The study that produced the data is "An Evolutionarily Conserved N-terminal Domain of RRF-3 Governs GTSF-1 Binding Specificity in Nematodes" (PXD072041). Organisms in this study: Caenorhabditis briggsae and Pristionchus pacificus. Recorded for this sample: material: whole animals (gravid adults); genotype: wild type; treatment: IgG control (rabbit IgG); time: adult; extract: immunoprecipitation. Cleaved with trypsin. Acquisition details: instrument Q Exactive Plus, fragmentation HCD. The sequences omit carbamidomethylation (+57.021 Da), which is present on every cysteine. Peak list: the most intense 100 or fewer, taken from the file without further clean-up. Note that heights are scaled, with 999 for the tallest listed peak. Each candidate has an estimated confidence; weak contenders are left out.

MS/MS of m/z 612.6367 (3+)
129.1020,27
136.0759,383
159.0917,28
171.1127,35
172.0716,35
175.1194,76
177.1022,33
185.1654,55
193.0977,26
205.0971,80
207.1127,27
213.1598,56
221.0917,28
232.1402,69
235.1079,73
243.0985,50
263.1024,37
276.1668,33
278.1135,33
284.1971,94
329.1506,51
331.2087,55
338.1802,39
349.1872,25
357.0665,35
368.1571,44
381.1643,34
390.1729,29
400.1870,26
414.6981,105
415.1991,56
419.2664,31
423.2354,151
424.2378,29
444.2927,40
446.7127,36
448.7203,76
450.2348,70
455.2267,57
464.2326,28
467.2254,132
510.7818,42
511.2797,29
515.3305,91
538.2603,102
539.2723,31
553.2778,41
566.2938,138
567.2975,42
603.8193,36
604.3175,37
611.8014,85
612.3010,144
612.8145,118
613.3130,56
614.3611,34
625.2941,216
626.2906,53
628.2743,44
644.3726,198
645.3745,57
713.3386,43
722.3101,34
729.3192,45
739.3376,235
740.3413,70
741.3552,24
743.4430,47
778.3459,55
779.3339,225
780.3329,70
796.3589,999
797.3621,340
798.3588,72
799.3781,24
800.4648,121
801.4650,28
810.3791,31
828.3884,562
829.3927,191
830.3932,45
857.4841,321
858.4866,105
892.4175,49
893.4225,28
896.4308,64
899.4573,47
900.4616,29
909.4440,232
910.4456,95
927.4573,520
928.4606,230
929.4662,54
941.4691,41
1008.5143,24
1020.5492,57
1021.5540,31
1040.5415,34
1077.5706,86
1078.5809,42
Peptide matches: {"VTHEVFDVLGNSDFTR": "near certain"}
Modifications: none
Chemical formula: C81H122N22O27
Theoretical neutral mass: 1834.8850 Da
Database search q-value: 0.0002
Taxon: Pristionchus pacificus
Fragment matches:
* 175.1194 = y1 +R
* 276.1668 = y2 +T
* 423.2354 = y3 +F
* 538.2603 = y4 +D
* 625.2941 = y5 +S
* 739.3376 = y6 +N
* 796.3589 = y7 +G
* 909.4440 = y8 +L
* 455.2267 = y8^2
* 1008.5143 = y9 +V
* 338.1802 = b3 +VTH
* 467.2254 = b4 +E
* 566.2938 = b5 +V
* 828.3884 = b7 +FD
* 414.6981 = b7^2
* 927.4573 = b8 +V
* 464.2326 = b8^2
* 1040.5415 = b9 +L
* 722.3101 = y6-NH3
* 778.3459 = y7-H2O
* 779.3339 = y7-NH3
* 390.1729 = y7-NH3^2
* 892.4175 = y8-NH3
* 446.7127 = y8-NH3^2
* 741.3552 = y13-NH3^2
* 810.3791 = b7-H2O
* 899.4573 = a8
* 171.1127 = internal-LG
* 172.0716 = internal-GN
* 185.1654 = internal-VL-CO
* 213.1598 = internal-VL
* 235.1079 = internal-FD-CO
* 263.1024 = internal-FD
* 368.1571 = internal-THE
* 415.1991 = b7^2+i
* 424.2378 = y3+i
* 567.2975 = b5+i
* 740.3413 = y6+i
* 780.3329 = y7-NH3+i
* 797.3621 = y7+i
* 798.3588 = y7+2i
* 829.3927 = b7+i
* 830.3932 = b7+2i
* 893.4225 = y8-NH3+i
* 900.4616 = a8+i
* 910.4456 = y8+i
* 928.4606 = b8+i
* 929.4662 = b8+2i